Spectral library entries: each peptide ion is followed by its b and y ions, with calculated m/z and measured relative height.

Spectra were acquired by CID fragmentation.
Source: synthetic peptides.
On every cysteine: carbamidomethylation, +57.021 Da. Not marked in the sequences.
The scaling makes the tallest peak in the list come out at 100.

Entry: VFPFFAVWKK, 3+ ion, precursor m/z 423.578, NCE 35
	147.11 Th, 1 y(1)
	231.15 Th, 1 y(3)^2
	247.14 Th, 100 b(2)
	275.21 Th, 1 y(2)
	280.68 Th, 1 y(4)^2
	316.20 Th, 1 y(5)^2
	344.20 Th, 1 b(3)
	461.29 Th, 2 y(3)
	463.27 Th, 4 y(7)^2
	491.27 Th, 1 b(4)
	560.36 Th, 1 y(4)
	561.81 Th, 1 b(9)^2
	585.33 Th, 23 y(9)^2
	631.39 Th, 1 y(5)
	638.33 Th, 1 b(5)
	709.37 Th, 1 b(6)
	778.46 Th, 3 y(6)
	808.44 Th, 1 b(7)
	925.53 Th, 1 y(7)

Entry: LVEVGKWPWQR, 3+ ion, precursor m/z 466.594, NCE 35
	152.09 Th, 1 y(2)^2
	175.12 Th, 1 y(1)
	213.16 Th, 16 b(2)
	245.13 Th, 1 y(3)^2
	293.66 Th, 3 y(4)^2
	303.18 Th, 1 y(2)
	313.70 Th, 1 b(6)^2
	342.20 Th, 4 b(3)
	386.70 Th, 2 y(5)^2
	406.74 Th, 1 b(7)^2
	441.27 Th, 4 b(4)
	450.75 Th, 1 y(6)^2
	455.26 Th, 12 b(8)^2
	479.26 Th, 10 y(7)^2
	489.26 Th, 1 y(3)
	498.29 Th, 2 b(5)
	528.79 Th, 14 y(8)^2
	548.30 Th, 1 b(9)^2
	586.31 Th, 3 y(4)
	593.31 Th, 100 y(9)^2
	612.33 Th, 1 b(10)^2
	626.39 Th, 1 b(6)
	642.85 Th, 8 y(10)^2
	772.39 Th, 1 y(5)
	812.47 Th, 1 b(7)
	909.52 Th, 1 b(8)
	957.51 Th, 1 y(7)

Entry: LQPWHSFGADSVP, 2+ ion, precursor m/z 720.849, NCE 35
	215.14 Th, 1 y(2)
	242.15 Th, 3 b(2)
	302.17 Th, 1 y(3)
	339.20 Th, 1 b(3)
	375.19 Th, 1 b(6)^2
	417.20 Th, 1 y(4)
	477.24 Th, 1 b(8)^2
	488.24 Th, 1 y(5)
	512.75 Th, 1 b(9)^2
	525.28 Th, 1 b(4)
	545.26 Th, 1 y(6)
	570.27 Th, 3 b(10)^2
	600.28 Th, 7 y(11)^2
	613.78 Th, 11 b(11)^2
	663.32 Th, 100 b(12)^2
	692.33 Th, 13 y(7)
	749.37 Th, 1 b(6)
	779.36 Th, 1 y(8)
	896.44 Th, 1 b(7)
	916.42 Th, 1 y(9)
	953.46 Th, 1 b(8)
	1024.50 Th, 3 b(9)
	1102.50 Th, 1 y(10)
	1139.53 Th, 1 b(10)
	1199.55 Th, 9 y(11)
	1226.56 Th, 2 b(11)
	1325.63 Th, 10 b(12)
	1327.61 Th, 1 y(12)

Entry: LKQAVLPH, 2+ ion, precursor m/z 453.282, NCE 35
	156.08 Th, 23 y(1)
	221.14 Th, 1 b(4)^2
	233.14 Th, 1 y(4)^2
	242.19 Th, 52 b(2)
	253.13 Th, 50 y(2)
	327.22 Th, 1 b(6)^2
	332.69 Th, 2 y(6)^2
	366.21 Th, 42 y(3)
	370.24 Th, 29 b(3)
	375.75 Th, 1 b(7)^2
	396.74 Th, 31 y(7)^2
	441.28 Th, 11 b(4)
	465.28 Th, 14 y(4)
	536.32 Th, 45 y(5)
	540.35 Th, 40 b(5)
	653.43 Th, 32 b(6)
	664.38 Th, 100 y(6)
	750.49 Th, 11 b(7)
	792.47 Th, 1 y(7)

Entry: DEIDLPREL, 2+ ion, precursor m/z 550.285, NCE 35
	245.08 Th, 38 b(2)
	261.14 Th, 1 y(2)
	314.19 Th, 1 y(5)^2
	358.16 Th, 19 b(3)
	417.25 Th, 3 y(3)
	420.22 Th, 1 b(7)^2
	428.25 Th, 15 y(7)^2
	473.19 Th, 24 b(4)
	484.74 Th, 9 b(8)^2
	492.77 Th, 1 y(8)^2
	514.30 Th, 100 y(4)
	586.27 Th, 51 b(5)
	627.38 Th, 21 y(5)
	683.32 Th, 2 b(6)
	742.41 Th, 56 y(6)
	839.43 Th, 3 b(7)
	855.49 Th, 28 y(7)
	968.47 Th, 3 b(8)
	984.54 Th, 1 y(8)

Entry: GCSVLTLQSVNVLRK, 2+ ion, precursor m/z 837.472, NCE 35
	303.21 Th, 8 y(2)
	305.09 Th, 3 b(3)
	404.16 Th, 3 b(4)
	408.26 Th, 3 y(7)^2
	416.30 Th, 12 y(3)
	472.29 Th, 4 y(8)^2
	515.37 Th, 11 y(4)
	517.24 Th, 8 b(5)
	528.83 Th, 3 y(9)^2
	579.35 Th, 11 y(10)^2
	618.29 Th, 7 b(6)
	629.41 Th, 42 y(5)
	635.90 Th, 19 y(11)^2
	685.43 Th, 24 y(12)^2
	728.48 Th, 45 y(6)
	728.95 Th, 45 y(13)^2
	731.38 Th, 10 b(7)
	764.42 Th, 10 b(14)^2
	815.51 Th, 88 y(7)
	859.43 Th, 4 b(8)
	943.57 Th, 98 y(8)
	946.47 Th, 2 b(9)
	1045.53 Th, 3 b(10)
	1056.65 Th, 65 y(9)
	1157.70 Th, 100 y(10)
	1159.58 Th, 5 b(11)
	1258.65 Th, 8 b(12)
	1270.78 Th, 50 y(11)
	1369.85 Th, 5 y(12)
	1371.73 Th, 3 b(13)
	1456.88 Th, 6 y(13)
	1527.83 Th, 13 b(14)

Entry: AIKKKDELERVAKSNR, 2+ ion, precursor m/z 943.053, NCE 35
	313.22 Th, 1 b(3)
	376.19 Th, 7 y(3)
	441.32 Th, 17 b(4)
	504.29 Th, 8 y(4)
	528.31 Th, 3 b(9)^2
	536.81 Th, 2 y(9)^2
	569.41 Th, 6 b(5)
	575.33 Th, 11 y(5)
	601.34 Th, 43 y(10)^2
	655.89 Th, 3 b(11)^2
	658.85 Th, 6 y(11)^2
	674.39 Th, 30 y(6)
	684.44 Th, 46 b(6)
	691.41 Th, 7 b(12)^2
	722.90 Th, 9 y(12)^2
	755.46 Th, 15 b(13)^2
	786.94 Th, 24 y(13)^2
	813.48 Th, 37 b(7)
	830.50 Th, 35 y(7)
	850.99 Th, 19 y(14)^2
	856.00 Th, 12 b(15)^2
	907.53 Th, 4 y(15)^2
	926.57 Th, 48 b(8)
	1055.61 Th, 51 b(9)
	1072.62 Th, 17 y(9)
	1201.66 Th, 100 y(10)
	1211.71 Th, 11 b(10)
	1310.78 Th, 4 b(11)
	1316.69 Th, 3 y(11)
	1381.82 Th, 10 b(12)
	1444.79 Th, 3 y(12)
	1509.91 Th, 13 b(13)
	1596.94 Th, 1 b(14)
	1710.99 Th, 14 b(15)

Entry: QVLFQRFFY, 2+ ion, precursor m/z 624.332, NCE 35
	182.08 Th, 12 y(1)
	228.13 Th, 15 b(2)
	329.15 Th, 47 y(2)
	341.22 Th, 16 b(3)
	386.73 Th, 1 b(6)^2
	454.23 Th, 30 y(6)^2
	460.26 Th, 12 b(7)^2
	476.22 Th, 8 y(3)
	488.29 Th, 25 b(4)
	510.77 Th, 55 y(7)^2
	533.80 Th, 100 b(8)^2
	632.32 Th, 45 y(4)
	760.38 Th, 51 y(5)
	772.45 Th, 7 b(6)
	907.45 Th, 50 y(6)
	919.51 Th, 30 b(7)
	1020.53 Th, 60 y(7)
	1066.58 Th, 7 b(8)
	1119.60 Th, 1 y(8)

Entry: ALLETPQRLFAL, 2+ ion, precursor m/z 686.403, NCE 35
	203.14 Th, 3 y(2)
	298.21 Th, 2 b(3)
	350.21 Th, 3 y(3)
	374.23 Th, 1 y(6)^2
	427.26 Th, 4 b(4)
	455.26 Th, 2 b(8)^2
	463.29 Th, 2 y(4)
	473.28 Th, 1 y(8)^2
	511.80 Th, 12 b(9)^2
	528.30 Th, 13 b(5)
	585.34 Th, 53 b(10)^2
	594.34 Th, 10 y(10)^2
	619.39 Th, 7 y(5)
	620.86 Th, 100 b(11)^2
	625.36 Th, 1 b(6)
	747.45 Th, 1 y(6)
	753.41 Th, 1 b(7)
	844.50 Th, 23 y(7)
	909.52 Th, 4 b(8)
	945.55 Th, 13 y(8)
	1022.60 Th, 8 b(9)
	1074.59 Th, 5 y(9)
	1169.67 Th, 11 b(10)
	1187.68 Th, 1 y(10)
	1240.70 Th, 2 b(11)

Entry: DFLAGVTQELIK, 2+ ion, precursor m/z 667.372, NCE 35
	260.20 Th, 8 y(2)
	263.10 Th, 23 b(2)
	373.28 Th, 4 y(3)
	376.19 Th, 38 b(3)
	415.75 Th, 1 y(7)^2
	444.26 Th, 1 y(8)^2
	447.22 Th, 36 b(4)
	479.78 Th, 1 y(9)^2
	502.32 Th, 14 y(4)
	504.25 Th, 12 b(5)
	536.32 Th, 37 y(10)^2
	603.31 Th, 52 b(6)
	609.86 Th, 2 y(11)^2
	630.38 Th, 18 y(5)
	704.36 Th, 14 b(7)
	731.43 Th, 81 y(6)
	830.50 Th, 18 y(7)
	832.42 Th, 9 b(8)
	887.52 Th, 100 y(8)
	958.56 Th, 62 y(9)
	961.46 Th, 5 b(9)
	1071.64 Th, 9 y(10)
	1074.55 Th, 20 b(10)
	1187.63 Th, 36 b(11)